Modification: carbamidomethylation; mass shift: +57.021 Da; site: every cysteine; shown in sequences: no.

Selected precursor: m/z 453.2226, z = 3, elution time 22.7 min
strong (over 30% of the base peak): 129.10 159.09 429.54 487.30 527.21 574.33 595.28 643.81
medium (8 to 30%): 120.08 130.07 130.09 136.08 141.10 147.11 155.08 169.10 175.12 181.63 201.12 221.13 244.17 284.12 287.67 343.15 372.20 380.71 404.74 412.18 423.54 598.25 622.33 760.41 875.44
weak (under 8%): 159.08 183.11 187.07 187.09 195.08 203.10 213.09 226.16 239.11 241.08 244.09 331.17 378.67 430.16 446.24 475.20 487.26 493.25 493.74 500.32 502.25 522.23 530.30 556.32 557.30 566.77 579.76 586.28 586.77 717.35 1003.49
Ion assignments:
ion	m/z
y1-18	129.10
y1-17	130.09
a2	141.10
y1	147.11
internal-PG	155.08
internal-GE-28	159.08
immonium W	159.09
b2	169.10
internal-GE	187.07
y2-18	226.16
internal-QD	244.09
y2	244.17
internal-PGE	284.12
y5(2+)	287.67
internal-SSR	331.17
y6-17(2+)	372.20
y6(2+)	380.71
internal-PGEQ	412.18
y11(3+)	429.54
internal-GEQD	430.16
y4	487.30
y8-18(2+)	493.25
y8-17(2+)	493.74
y8(2+)	502.25
internal-PGEQD	527.21
y5-18	556.32
y5-17	557.30
y9(2+)	566.77
y5	574.33
y10-18(2+)	586.28
y10-17(2+)	586.77
y10(2+)	595.28
b6	598.25
y11(2+)	643.81
y6	760.41
y7	875.44
y8	1003.49
Best candidate: APGEQDWSSRPK
Assignment confidence: near certain, 99%
Could also be: none found
PTMs: none
Calculated monoisotopic mass: 1356.6422 Da
Error: +2.8 ppm
Bond coverage: 10 of 11
Measured neutral mass: 1356.646 Da

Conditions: This one is from Cricetulus griseus. Sample conditions: strain: CHO-K1GS (non-antibody producing); material: cell pellet; medium: CD FortiCHO with 4 mM L-glutamine; treatment: cycloheximide before harvest; dose: 100 µg/ml for 5 min; time: 96 h (exponential phase). The protease used was trypsin. Instrument: Orbitrap Eclipse, HCD.